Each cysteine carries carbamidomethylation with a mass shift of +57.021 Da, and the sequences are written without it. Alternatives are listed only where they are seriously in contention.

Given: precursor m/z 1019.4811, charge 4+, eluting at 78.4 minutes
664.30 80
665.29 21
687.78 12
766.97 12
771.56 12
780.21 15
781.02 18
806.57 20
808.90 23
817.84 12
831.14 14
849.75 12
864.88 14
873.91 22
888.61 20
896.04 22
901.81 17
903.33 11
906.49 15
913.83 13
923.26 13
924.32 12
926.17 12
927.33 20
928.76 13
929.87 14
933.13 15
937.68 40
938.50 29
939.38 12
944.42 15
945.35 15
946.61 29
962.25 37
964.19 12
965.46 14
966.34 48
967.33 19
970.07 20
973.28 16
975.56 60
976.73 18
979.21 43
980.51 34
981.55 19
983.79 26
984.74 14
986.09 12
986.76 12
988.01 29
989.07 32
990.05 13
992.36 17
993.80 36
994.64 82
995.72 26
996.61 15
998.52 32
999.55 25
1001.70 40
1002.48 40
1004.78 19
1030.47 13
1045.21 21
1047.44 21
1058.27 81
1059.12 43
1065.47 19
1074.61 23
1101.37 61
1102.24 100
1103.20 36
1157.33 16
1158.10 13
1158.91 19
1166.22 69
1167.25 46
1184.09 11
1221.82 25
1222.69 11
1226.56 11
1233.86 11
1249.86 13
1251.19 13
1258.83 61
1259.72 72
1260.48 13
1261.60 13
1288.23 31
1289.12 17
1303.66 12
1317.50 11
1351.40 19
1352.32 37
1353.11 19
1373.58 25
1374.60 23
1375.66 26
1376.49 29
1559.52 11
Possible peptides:
- VNPSQTHNNM(ox)YAWGQESGAPILTDDVSLQVFM(ox)DHLK - probable
Modifications: oxidation on M10 and oxidation on M32
Molecular formula: C177H268N48O59S2
Calculated monoisotopic mass: 4073.8888 Da
Precursor mass error: +1.6 ppm
Explained intensity: 19%
Bond coverage: 10 of 35
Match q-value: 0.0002
Organism: Mus musculus
Observed mass: 4073.895 Da
What each peak is: y19^2+ = 1058.27, y21^2+ = 1166.22, y20^2+ = 1101.37, y23^2+ = 1258.83, b16^2+ = 937.68, y34^3+ = 1288.23, b12 = 1373.58, b14^2+ = 808.90, b12 isotope = 1374.60, b19^2+ = 1045.21, y6 = 806.57, b9 = 992.36, b13 = 1559.52

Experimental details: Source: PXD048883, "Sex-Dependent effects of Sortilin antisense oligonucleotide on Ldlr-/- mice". Sample: Mus musculus. Conditions of this sample: material: aortic arch; genotype: Ldlr knockout; medium: high-fat diet; time: 15 weeks of treatment; treatment: control antisense oligonucleotide (ASO-CT). Proteins were proteolysed with trypsin. Mass spectrometer Orbitrap Fusion Lumos, fragmentation CID. Fragment masses are of low resolution, good to about 0.5 m/z.